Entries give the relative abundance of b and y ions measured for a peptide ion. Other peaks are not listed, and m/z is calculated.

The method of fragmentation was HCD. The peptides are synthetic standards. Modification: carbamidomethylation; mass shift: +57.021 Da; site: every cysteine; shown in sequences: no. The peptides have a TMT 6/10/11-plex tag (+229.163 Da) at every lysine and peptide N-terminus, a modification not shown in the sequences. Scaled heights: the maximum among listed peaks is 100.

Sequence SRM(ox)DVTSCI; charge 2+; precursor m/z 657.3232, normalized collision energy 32
292.133: 75% y2
368.186: 100% b4++
417.721: 25% b5++
591.776: 75% b8++

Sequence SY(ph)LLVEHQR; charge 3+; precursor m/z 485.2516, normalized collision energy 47
175.119: 53% y1
220.622: 14% y3++
303.178: 34% y2
317.202: 81% b1
440.236: 43% y3
560.232: 100% b2
569.279: 39% y4
668.347: 19% y5
673.316: 70% b3
781.432: 4% y6
786.400: 16% b4

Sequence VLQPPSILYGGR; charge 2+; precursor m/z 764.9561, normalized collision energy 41
175.119: 26% y1
232.140: 3% y2
289.162: 10% y3
329.239: 100% b1
442.323: 77% b2
452.225: 11% y4
565.309: 9% y5
570.381: 82% b3
667.434: 1% b4
678.393: 6% y6
851.519: 11% b6
862.478: 24% y8
959.531: 98% y9
964.603: 7% b7
1077.687: 3% b8
1087.589: 16% y10
1200.674: 33% y11
1354.793: 5% b11

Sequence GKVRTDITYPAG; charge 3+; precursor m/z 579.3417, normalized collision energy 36
147.076: 2% y2
244.129: 83% y3
407.193: 5% y4
450.313: 1% b4++
500.837: 1% b5++
558.351: 52% b6++
614.893: 13% b7++
665.416: 81% b8++
746.948: 100% b9++
1329.825: 2% b8

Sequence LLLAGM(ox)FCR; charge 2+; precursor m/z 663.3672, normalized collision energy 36
175.119: 49% y1
335.150: 11% y2
343.254: 100% b1
456.338: 85% b2
482.218: 16% y3
569.422: 61% b3
640.460: 36% b4
686.275: 6% y5
697.481: 61% b5
757.312: 11% y6
844.516: 17% b6
870.396: 11% y7
983.480: 9% y8
991.585: 6% b7
1151.615: 4% b8

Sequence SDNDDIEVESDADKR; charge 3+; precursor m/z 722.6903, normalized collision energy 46
175.119: 38% y1
266.692: 72% y2++
317.202: 13% b1
324.206: 1% y3++
359.724: 7% y4++
432.229: 37% b2
460.754: 3% y6++
532.377: 39% y2
546.272: 16% b3
574.809: 1% y8++
647.404: 2% y3
661.299: 34% b4
718.441: 8% y4
776.326: 100% b5
889.410: 10% b6
920.500: 4% y6
1018.453: 11% b7
1049.542: 2% y7
1117.521: 1% b8
1148.611: 2% y8
1277.653: 2% y9